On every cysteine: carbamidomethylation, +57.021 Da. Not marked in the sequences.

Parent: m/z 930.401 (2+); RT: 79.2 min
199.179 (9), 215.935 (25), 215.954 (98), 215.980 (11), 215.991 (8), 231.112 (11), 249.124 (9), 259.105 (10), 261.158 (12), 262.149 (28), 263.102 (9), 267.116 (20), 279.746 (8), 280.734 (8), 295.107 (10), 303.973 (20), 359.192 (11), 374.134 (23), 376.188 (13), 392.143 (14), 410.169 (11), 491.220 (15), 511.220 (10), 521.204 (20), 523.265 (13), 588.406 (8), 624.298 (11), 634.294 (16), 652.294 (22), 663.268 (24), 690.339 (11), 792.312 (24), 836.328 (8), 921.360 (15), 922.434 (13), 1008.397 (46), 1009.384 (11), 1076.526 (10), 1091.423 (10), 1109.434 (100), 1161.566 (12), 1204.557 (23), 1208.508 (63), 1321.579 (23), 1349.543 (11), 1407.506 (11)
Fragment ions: 249.124 -> a2 | 259.105 -> b2-18 | 261.158 -> FL internal | 262.149 -> y2 | 263.102 -> FD internal | 374.134 -> b3-18 | 376.188 -> DFL internal | 392.143 -> b3 | 410.169 -> FDF internal | 491.220 -> y4 | 521.204 -> b4-18 | 624.298 -> a5 | 634.294 -> b5-18 | 652.294 -> b5 | 663.268 -> y6 | 792.312 -> y7 | 921.360 -> y8 | 1008.397 -> y9 | 1091.423 -> y10-18 | 1109.434 -> y10 | 1208.508 -> y11 | 1321.579 -> y12
Suggested sequence: EFDFLVTSEEGDNDSR
Confidence: 0.99
Modified residues: none | Chemical formula: C78H114N20O33 | Calculated monoisotopic mass: 1858.7857 Da | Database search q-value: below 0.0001 | Neutral mass: 1858.787 Da | Stretches of unproven order: E1-D3, G11-D12, N13-D14, S15-R16

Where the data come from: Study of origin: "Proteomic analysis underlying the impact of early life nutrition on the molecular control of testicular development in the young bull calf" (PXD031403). The biological source of the sample is Bos taurus. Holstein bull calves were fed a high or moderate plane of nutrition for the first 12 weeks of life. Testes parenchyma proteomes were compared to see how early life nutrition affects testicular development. Conditions of this sample: material: testes parenchyma. Cleaved with trypsin. For these measurements the instrument was Q Exactive and fragmentation was done by HCD.